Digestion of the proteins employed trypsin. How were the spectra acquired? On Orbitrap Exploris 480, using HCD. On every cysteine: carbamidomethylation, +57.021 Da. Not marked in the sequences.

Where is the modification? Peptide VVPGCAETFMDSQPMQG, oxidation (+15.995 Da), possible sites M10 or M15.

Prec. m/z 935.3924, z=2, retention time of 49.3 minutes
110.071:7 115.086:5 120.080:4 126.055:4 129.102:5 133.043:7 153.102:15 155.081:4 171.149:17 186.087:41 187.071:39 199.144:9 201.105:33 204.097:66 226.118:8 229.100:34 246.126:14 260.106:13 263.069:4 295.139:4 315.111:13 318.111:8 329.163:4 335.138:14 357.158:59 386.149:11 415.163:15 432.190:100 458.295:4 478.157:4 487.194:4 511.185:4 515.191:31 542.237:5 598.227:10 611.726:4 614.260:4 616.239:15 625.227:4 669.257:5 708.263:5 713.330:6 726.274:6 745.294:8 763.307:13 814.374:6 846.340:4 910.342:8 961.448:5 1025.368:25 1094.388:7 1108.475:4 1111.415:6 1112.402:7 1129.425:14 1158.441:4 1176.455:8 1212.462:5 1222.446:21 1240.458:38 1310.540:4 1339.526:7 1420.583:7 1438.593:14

The modification is on M10: VVPGCAETFM[Oxidation]DSQPMQG. Take y3 at 335.138, y4 at 432.190 and b13 at 1438.593: this evidence fits M10 and not M15.

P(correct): 99%
Marked peaks: 120.080 = imm(F), 133.043 = imm(C(cam)), 171.149 = a2, 186.087 = y2-H2O, 187.071 = y2-NH3, 199.144 = b2, 204.097 = y2, 315.111 = PGC internal, 318.111 = y3-NH3, 335.138 = y3, 357.158 = QPM internal, 386.149 = PGCA internal, 415.163 = y4-NH3, 432.190 = y4, 478.157 = M[Oxidation]DSQ internal, 511.185 = TFM[Oxidation]D internal, 515.191 = PGCAE internal, 616.239 = PGCAET internal, 713.330 = b7, 814.374 = b8, 961.448 = b9, 1108.475 = b10, 1310.540 = b12, 1339.526 = y12-H2O, 1420.583 = b13-H2O, 1438.593 = b13